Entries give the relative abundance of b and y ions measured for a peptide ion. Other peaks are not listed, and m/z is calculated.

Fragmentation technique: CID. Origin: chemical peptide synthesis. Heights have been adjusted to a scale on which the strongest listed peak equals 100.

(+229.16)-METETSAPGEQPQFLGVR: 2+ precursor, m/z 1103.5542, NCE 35
#1 361.211   4 b1
#2 444.293   2 y4
#3 490.253   13 b2
#4 591.361   10 y5
#5 719.420   2 y6
#6 720.344   22 b4
#7 816.473   25 y7
#8 821.391   16 b5
#9 908.423   29 b6
#10 944.531   24 y8
#11 979.460   46 b7
#12 1073.574   3 y9
#13 1076.513   1 b8
#14 1130.595   5 y10
#15 1133.535   2 b9
#16 1227.648   100 y11
#17 1262.577   15 b10
#18 1298.685   19 y12
#19 1385.717   19 y13
#20 1390.636   16 b11
#21 1486.765   19 y14
#22 1487.689   11 b12
#23 1615.807   7 y15
#24 1716.855   10 y16
#25 1762.816   1 b14
#26 1845.898   5 y17
#27 1875.900   2 b15

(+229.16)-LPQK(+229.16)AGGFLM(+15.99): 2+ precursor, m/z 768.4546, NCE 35
#1 279.137   2 y2
#2 343.254   37 b1
#3 484.775   1 y7++
#4 498.834   8 b5++
#5 527.345   5 b6++
#6 540.249   2 y5
#7 555.855   8 b7++
#8 568.366   3 b3
#9 597.331   23 y9++
#10 611.286   2 y6
#11 629.390   57 b8++
#12 685.932   100 b9++
#13 925.624   4 b4
#14 968.544   3 y7
#15 996.661   5 b5
#16 1053.682   2 b6
#17 1096.602   1 y8
#18 1110.703   2 b7
#19 1193.655   56 y9
#20 1257.772   3 b8
#21 1370.856   1 b9

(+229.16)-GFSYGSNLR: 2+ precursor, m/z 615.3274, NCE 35
#1 175.119   7 y1
#2 273.653   2 y5++
#3 287.192   21 b1
#4 288.203   8 y2
#5 355.185   1 y6++
#6 402.246   6 y3
#7 434.260   28 b2
#8 472.235   3 y8++
#9 489.278   9 y4
#10 521.292   44 b3
#11 546.299   25 y5
#12 684.355   52 b4
#13 709.363   30 y6
#14 741.377   47 b5
#15 796.395   43 y7
#16 828.409   36 b6
#17 942.452   100 b7
#18 943.463   63 y8
#19 1055.536   55 b8

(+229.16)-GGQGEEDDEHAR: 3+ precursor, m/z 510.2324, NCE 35
#1 175.119   14 y1
#2 192.111   11 y3++
#3 246.156   32 y2
#4 256.632   10 y4++
#5 287.192   6 b1
#6 314.146   33 y5++
#7 344.213   20 b2
#8 371.659   35 y6++
#9 383.215   47 y3
#10 436.181   47 y7++
#11 472.272   96 b3
#12 500.702   15 y8++
#13 512.258   3 y4
#14 529.293   82 b4
#15 621.753   1 y11++
#16 627.284   46 y5
#17 642.271   39 b10++
#18 658.336   100 b5
#19 677.789   28 b11++
#20 742.311   73 y6
#21 787.378   23 b6
#22 871.354   45 y7
#23 902.405   14 b7
#24 1000.397   3 y8
#25 1017.432   15 b8
#26 1057.418   2 y9
#27 1146.475   9 b9

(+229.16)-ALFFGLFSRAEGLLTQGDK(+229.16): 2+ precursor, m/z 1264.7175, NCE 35
#1 376.276   54 y1
#2 414.291   16 b2
#3 491.303   6 y2
#4 548.324   24 y3
#5 561.360   25 b3
#6 670.390   1 b10++
#7 676.383   14 y4
#8 708.428   22 b4
#9 734.911   5 b11++
#10 752.420   2 y12++
#11 763.422   3 b12++
#12 765.450   23 b5
#13 777.430   35 y5
#14 819.964   6 b13++
#15 825.954   3 y13++
#16 876.506   8 b14++
#17 878.534   29 b6
#18 882.496   3 y14++
#19 890.514   27 y6
#20 911.007   6 y15++
#21 927.030   5 b15++
#22 984.541   8 y16++
#23 991.059   9 b16++
#24 1003.599   11 y7
#25 1019.570   9 b17++
#26 1025.602   21 b7
#27 1058.075   6 y17++
#28 1060.620   97 y8
#29 1077.083   80 b18++
#30 1112.634   12 b8
#31 1114.617   18 y18++
#32 1189.663   18 y9
#33 1268.735   10 b9
#34 1339.772   13 b10
#35 1416.801   9 y11
#36 1468.815   100 b11
#37 1503.833   17 y12
#38 1525.836   11 b12
#39 1638.921   30 b13
#40 1650.901   17 y13
#41 1752.005   40 b14
#42 1763.985   6 y14
#43 1821.007   21 y15
#44 1853.052   13 b15
#45 1968.075   11 y16
#46 1981.111   18 b16

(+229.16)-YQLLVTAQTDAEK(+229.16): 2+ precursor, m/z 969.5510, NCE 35
#1 376.276   28 y1
#2 393.234   15 b1
#3 505.318   9 y2
#4 521.292   44 b2
#5 576.355   72 y3
#6 634.376   56 b3
#7 691.382   12 y4
#8 747.460   95 b4
#9 792.430   26 y5
#10 846.529   84 b5
#11 920.489   23 y6
#12 947.576   47 b6
#13 991.526   35 y7
#14 1018.613   12 b7
#15 1092.573   100 y8
#16 1146.672   19 b8
#17 1191.642   60 y9
#18 1247.720   6 b9
#19 1304.726   36 y10
#20 1362.747   40 b10
#21 1417.810   15 y11
#22 1433.784   4 b11
#23 1545.869   10 y12
#24 1562.826   14 b12

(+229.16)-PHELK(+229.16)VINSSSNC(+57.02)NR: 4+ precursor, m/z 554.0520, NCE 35
#1 175.119   1 y1
#2 232.645   2 b2++
#3 289.162   2 y2
#4 297.166   7 b3++
#5 325.637   3 y5++
#6 327.223   1 b1
#7 353.708   5 b4++
#8 355.227   37 b5+++
#9 369.153   3 y6++
#10 388.250   100 b6+++
#11 412.669   4 y7++
#12 425.944   59 b7+++
#13 449.193   6 y3
#14 464.282   31 b2
#15 469.691   2 y8++
#16 492.969   28 b9+++
#17 503.266   2 y11+++
#18 521.980   14 b10+++
#19 526.233   5 y9++
#20 532.337   21 b5++
#21 540.961   37 y12+++
#22 563.235   10 y4
#23 575.767   2 y10++
#24 581.871   22 b6++
#25 583.975   3 y13+++
#26 589.005   6 b12+++
#27 593.324   4 b3
#28 629.662   2 y14+++
#29 638.413   24 b7++
#30 642.349   4 b13+++
#31 650.267   25 y5
#32 680.363   4 b14+++
#33 695.435   11 b8++
#34 706.409   4 b4
#35 737.299   16 y6
#36 738.951   7 b9++
#37 754.396   5 y11++
#38 782.467   4 b10++
#39 810.938   2 y12++
#40 824.332   8 y7
#41 825.983   3 b11++
#42 875.459   2 y13++
#43 938.374   23 y8
#44 1051.458   3 y9

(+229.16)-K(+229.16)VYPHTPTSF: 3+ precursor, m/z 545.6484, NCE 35
#1 166.086   2 y1
#2 253.118   7 y2
#3 294.218   3 b1++
#4 343.752   6 b2++
#5 354.166   2 y3
#6 425.284   37 b3++
#7 451.219   56 y4
#8 473.810   10 b4++
#9 475.224   7 y8++
#10 524.759   17 y9++
#11 552.266   7 y5
#12 587.428   1 b1
#13 592.863   100 b6++
#14 641.390   2 b7++
#15 686.497   3 b2
#16 691.913   10 b8++
#17 735.429   4 b9++
#18 786.378   1 y7
#19 849.560   9 b3

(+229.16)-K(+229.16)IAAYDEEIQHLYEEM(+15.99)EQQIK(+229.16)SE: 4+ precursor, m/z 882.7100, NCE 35
#1 350.760   2 b2++
#2 386.278   7 b3++
#3 421.797   3 b4++
#4 503.328   3 b5++
#5 560.842   22 b6++
#6 586.326   41 b11+++
#7 587.428   10 b1
#8 592.350   48 y3
#9 619.318   2 y8++
#10 624.021   34 b12+++
#11 625.363   10 b7++
#12 678.375   26 b13+++
#13 679.665   3 y14+++
#14 689.885   38 b8++
#15 700.512   3 b2
#16 705.434   40 y4
#17 721.389   22 b14+++
#18 746.427   28 b9++
#19 748.361   3 y10++
#20 760.374   3 y16+++
#21 764.404   33 b15+++
#22 771.549   2 b3
#23 810.456   69 b10++
#24 813.415   38 b16+++
#25 829.893   12 y11++
#26 833.493   52 y5
#27 842.586   16 b4
#28 856.430   53 b17+++
#29 899.116   50 b18+++
#30 935.527   28 b12++
#31 941.802   100 b19+++
#32 943.443   12 y21+++
#33 954.964   3 y13++
#34 961.552   17 y6
#35 979.497   24 b20+++
#36 981.137   2 y22+++
#37 1005.650   2 b5
#38 1017.059   31 b13++
#39 1018.993   3 y14++
#40 1075.536   2 y15++
#41 1081.580   22 b14++
#42 1090.594   12 y7
#43 1098.583   3 b21+++
#44 1120.677   3 b6
#45 1140.057   2 y16++
#46 1146.102   28 b15++
#47 1204.578   5 y17++
#48 1219.619   12 b16++
#49 1237.630   7 y8
#50 1249.719   2 b7
#51 1262.092   2 y18++
#52 1284.141   16 b17++
#53 1348.170   3 b18++
#54 1366.672   5 y9
#55 1378.762   2 b8
#56 1412.199   5 b19++
#57 1491.846   2 b9
#58 1495.715   5 y10
#59 1619.905   2 b10
#60 1658.778   5 y11

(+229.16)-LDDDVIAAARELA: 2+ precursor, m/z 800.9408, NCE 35
#1 315.682   9 y6++
#2 343.254   16 b1
#3 457.277   3 y9++
#4 458.281   47 b2
#5 488.283   4 y4
#6 559.320   8 y5
#7 572.304   2 y11++
#8 573.308   75 b3
#9 630.357   11 y6
#10 635.354   37 b10++
#11 688.335   100 b4
#12 699.875   45 b11++
#13 701.394   47 y7
#14 814.478   11 y8
#15 900.488   25 b6
#16 913.547   62 y9
#17 971.525   17 b7
#18 1028.573   39 y10
#19 1042.562   11 b8
#20 1113.599   6 b9
#21 1143.600   18 y11
#22 1258.627   7 y12
#23 1269.700   1 b10

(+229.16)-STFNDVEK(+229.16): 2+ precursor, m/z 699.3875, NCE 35
#1 317.202   8 b1
#2 376.276   31 y1
#3 418.250   9 b2
#4 505.318   16 y2
#5 565.318   8 b3
#6 604.387   93 y3
#7 679.361   12 b4
#8 719.414   12 y4
#9 794.388   100 b5
#10 833.457   16 y5
#11 893.457   13 b6
#12 980.525   15 y6
#13 1022.499   31 b7
#14 1081.573   16 y7

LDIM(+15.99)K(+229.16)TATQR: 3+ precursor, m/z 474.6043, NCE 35
#1 175.119   9 y1
#2 229.118   13 b2
#3 288.659   3 y5++
#4 303.178   7 y2
#5 342.202   10 b3
#6 404.225   94 y3
#7 423.751   89 b5++
#8 467.288   69 y6++
#9 489.238   14 b4
#10 509.794   67 b7++
#11 540.805   100 y7++
#12 560.318   10 b8++
#13 576.310   69 y5
#14 597.347   89 y8++
#15 624.347   6 b9++
#16 654.861   46 y9++

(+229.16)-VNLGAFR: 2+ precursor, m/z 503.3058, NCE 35
#1 175.119   24 y1
#2 322.187   4 y2
#3 329.239   18 b1
#4 393.224   3 y3
#5 443.282   18 b2
#6 450.246   12 y4
#7 556.366   14 b3
#8 563.330   11 y5
#9 613.387   35 b4
#10 677.373   47 y6
#11 684.424   100 b5
#12 831.493   46 b6